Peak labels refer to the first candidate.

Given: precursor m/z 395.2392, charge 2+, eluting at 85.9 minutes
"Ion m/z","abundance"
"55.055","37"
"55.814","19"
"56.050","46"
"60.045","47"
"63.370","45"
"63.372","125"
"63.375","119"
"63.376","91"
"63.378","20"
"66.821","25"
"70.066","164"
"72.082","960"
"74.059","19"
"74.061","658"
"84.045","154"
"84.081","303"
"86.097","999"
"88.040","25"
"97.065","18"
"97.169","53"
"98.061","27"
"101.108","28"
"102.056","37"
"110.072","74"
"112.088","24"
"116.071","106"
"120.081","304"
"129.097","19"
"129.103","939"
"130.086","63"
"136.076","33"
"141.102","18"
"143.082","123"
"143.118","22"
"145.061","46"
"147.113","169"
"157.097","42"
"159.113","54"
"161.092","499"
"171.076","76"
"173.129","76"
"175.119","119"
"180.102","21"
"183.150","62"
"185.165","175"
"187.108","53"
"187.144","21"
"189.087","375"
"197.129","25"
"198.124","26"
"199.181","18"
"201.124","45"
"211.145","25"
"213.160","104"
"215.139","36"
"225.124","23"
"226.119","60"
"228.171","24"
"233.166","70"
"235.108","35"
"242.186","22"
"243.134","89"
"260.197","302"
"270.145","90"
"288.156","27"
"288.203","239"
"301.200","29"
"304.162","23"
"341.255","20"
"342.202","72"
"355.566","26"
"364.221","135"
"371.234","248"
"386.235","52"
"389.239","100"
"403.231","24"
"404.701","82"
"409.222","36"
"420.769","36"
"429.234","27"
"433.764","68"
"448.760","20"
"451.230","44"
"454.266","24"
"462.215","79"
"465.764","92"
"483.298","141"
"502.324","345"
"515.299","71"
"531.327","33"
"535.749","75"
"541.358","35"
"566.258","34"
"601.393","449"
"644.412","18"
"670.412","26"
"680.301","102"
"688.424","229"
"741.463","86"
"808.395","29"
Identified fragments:
147.113: y_1
260.197: y_2
389.239: y_3
502.324: y_4
601.393: y_5
301.200: y_5^2
688.424: y_6
189.087: b_2
288.156: b_3
129.103: y_1-H2O
130.086: y_1-NH3
242.186: y_2-H2O
670.412: y_6-H2O
171.076: b_2-H2O
270.145: b_3-H2O
74.061: a_1
161.092: a_2
386.235: precursor-H2O^2
159.113: int SV-CO
185.165: int VL-CO
187.108: int SV
213.160: int VL
215.139: int LE-CO
225.124: int LE-H2O
243.134: int LE
342.202: int VLE
429.234: int SVLE
60.045: S immonium
72.082: V immonium
84.045: E-H2O immonium
84.081: K-NH3 immonium
86.097: L/I immonium
101.108: K immonium
102.056: E immonium
Interpretation: TSVLELK (0.99)
Modified residues: none | Molecular formula: C35H64N8O12 | Theoretical neutral mass: 788.4644 Da | Bond coverage: 6 of 6 | Observed mass: 788.464 Da
Probable second peptide in the scan: LFDKNDFER [z=3] - y_1 175.119, y_2 304.162, y_3 451.230, y_4 566.258, y_5 680.301, y_6 808.395

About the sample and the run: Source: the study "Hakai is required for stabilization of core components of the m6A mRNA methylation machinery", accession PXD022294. Species: Drosophila melanogaster. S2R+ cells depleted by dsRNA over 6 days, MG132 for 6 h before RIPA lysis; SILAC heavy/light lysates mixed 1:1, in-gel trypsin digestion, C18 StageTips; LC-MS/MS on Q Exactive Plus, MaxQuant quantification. Recorded for this sample: strain: S2R+; material: cells; genotype: control knockdown (lacZ dsRNA). The protease here was trypsin. The instrument in this experiment was Q Exactive Plus; ions were fragmented by HCD.